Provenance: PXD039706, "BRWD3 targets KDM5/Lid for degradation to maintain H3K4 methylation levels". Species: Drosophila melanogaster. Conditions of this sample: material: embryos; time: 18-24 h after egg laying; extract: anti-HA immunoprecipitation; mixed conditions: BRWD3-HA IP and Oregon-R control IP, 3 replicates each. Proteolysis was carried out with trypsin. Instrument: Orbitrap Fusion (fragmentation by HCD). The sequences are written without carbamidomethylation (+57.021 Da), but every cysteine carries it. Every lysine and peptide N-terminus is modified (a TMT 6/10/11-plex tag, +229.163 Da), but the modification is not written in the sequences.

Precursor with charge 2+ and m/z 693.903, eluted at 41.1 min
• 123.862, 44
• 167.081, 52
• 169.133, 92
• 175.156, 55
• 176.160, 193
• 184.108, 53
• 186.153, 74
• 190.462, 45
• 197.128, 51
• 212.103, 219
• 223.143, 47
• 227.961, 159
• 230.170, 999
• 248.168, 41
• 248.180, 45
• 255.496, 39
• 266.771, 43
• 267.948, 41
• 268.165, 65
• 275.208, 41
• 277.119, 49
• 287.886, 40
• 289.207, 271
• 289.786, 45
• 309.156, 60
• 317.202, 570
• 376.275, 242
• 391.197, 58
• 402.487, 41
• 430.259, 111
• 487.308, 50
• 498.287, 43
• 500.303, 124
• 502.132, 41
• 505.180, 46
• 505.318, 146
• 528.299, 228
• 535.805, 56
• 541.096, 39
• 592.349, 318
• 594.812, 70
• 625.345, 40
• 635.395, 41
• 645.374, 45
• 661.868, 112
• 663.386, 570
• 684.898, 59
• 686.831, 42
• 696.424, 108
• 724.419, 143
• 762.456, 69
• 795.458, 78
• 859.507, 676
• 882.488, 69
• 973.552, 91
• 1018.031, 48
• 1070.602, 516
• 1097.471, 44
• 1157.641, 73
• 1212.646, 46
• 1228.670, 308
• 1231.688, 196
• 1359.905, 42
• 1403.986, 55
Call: SPNPVASEK [99%]
Formula: C55[13C]8H105N13[15N]2O19
Calculated monoisotopic mass: 1385.7920 Da
Intensity explained: 72%
Bonds covered: 8 of 8
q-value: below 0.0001
Protein: Babos, isoform A (babos, Q9W258)
Position in protein: 56-64
Taxon: Drosophila melanogaster
Annotated peaks:
- 169.133: internal PV-CO
- 184.108: internal PN-CO
- 197.128: internal PV
- 212.103: internal PN
- 230.170: tag ion
- 268.165: internal PVA
- 289.207: a1
- 309.156: internal PNP
- 317.202: b1
- 376.275: y1
- 430.259: y6 2+
- 487.308: y2-H2O
- 500.303: a3
- 505.318: y2
- 528.299: b3
- 535.805: y8 2+
- 592.349: y3
- 625.345: b4
- 645.374: y4-H2O
- 663.386: y4
- 684.898: p-H2O 2+
- 696.424: a5
- 724.419: b5
- 762.456: y5
- 795.458: b6
- 859.507: y6
- 882.488: b7
- 973.552: y7
- 1070.602: y8